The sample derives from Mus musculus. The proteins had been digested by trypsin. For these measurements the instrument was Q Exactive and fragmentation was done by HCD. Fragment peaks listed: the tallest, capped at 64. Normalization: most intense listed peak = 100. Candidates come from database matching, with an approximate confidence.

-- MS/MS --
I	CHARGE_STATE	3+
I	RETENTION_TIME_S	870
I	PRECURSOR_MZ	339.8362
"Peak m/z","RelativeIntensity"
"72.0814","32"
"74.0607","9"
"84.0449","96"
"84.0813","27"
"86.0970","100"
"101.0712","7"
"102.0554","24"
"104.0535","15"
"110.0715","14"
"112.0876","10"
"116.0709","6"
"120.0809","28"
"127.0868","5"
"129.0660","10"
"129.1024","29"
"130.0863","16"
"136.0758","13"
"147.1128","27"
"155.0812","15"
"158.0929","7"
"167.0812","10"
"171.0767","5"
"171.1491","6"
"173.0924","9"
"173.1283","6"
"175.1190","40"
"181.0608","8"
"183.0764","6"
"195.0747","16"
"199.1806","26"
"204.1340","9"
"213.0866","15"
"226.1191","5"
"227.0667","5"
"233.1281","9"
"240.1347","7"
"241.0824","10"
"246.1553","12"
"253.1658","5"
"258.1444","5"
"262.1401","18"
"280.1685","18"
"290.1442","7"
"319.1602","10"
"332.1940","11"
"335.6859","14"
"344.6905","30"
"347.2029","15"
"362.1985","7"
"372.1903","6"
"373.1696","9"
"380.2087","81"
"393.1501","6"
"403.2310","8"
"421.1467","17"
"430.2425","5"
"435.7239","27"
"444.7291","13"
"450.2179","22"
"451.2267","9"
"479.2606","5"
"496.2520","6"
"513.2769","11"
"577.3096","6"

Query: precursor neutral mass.
Neutral mass: 1016.487 Da; formula: (m/z − 1.00728) × 3.

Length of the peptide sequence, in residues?
Number of residues: 8.

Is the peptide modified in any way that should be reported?
Negative.

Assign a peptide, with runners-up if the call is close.
EEAERLDR
Assignment confidence: 0.99

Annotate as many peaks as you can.
imm. E-H2O 84.0449, imm. L/I 86.0970, a1 102.0554, imm. R-NH3 112.0876, y1-NH3 158.0929, y1 175.1190, b2-H2O 241.0824, y4++ 280.1685, y2 290.1442, y5-H2O++ 335.6859, y5++ 344.6905, y6++ 380.2087, y3 403.2310, y7-H2O++ 435.7239, y7++ 444.7291